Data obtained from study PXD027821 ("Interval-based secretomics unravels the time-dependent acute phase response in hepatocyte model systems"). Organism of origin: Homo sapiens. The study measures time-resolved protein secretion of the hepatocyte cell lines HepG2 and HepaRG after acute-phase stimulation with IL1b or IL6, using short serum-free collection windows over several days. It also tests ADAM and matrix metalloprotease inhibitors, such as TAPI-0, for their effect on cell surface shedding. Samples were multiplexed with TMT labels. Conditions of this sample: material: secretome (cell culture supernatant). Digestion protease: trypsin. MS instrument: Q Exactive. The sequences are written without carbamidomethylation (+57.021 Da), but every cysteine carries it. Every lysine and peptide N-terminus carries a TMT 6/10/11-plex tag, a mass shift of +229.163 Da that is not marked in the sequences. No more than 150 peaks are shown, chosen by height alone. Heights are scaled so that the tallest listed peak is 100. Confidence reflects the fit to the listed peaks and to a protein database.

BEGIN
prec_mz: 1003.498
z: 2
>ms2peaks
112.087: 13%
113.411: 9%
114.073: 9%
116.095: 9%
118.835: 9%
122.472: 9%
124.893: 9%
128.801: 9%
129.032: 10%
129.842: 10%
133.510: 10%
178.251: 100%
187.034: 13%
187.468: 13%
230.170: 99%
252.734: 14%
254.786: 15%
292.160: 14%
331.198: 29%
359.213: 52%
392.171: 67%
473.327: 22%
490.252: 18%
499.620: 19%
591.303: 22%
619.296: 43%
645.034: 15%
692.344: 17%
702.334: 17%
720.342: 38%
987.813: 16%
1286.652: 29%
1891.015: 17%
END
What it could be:
1. EMETPLSALGIQDGCR	90%
Molecular formula: C80[13C]4H141N22[15N]O29S2
Calculated mass: 2004.9812 Da
Matched intensity: 52%
Bond coverage: 5 of 15
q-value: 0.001
Species: Homo sapiens
Peak annotations: Imm-R-NH3 112.087, tag ion 230.170, b1 359.213, y3 392.171, b2 490.252, a3 591.303, b3 619.296, a4 692.344, b4-H2O 702.334, b4 720.342, y12 1286.652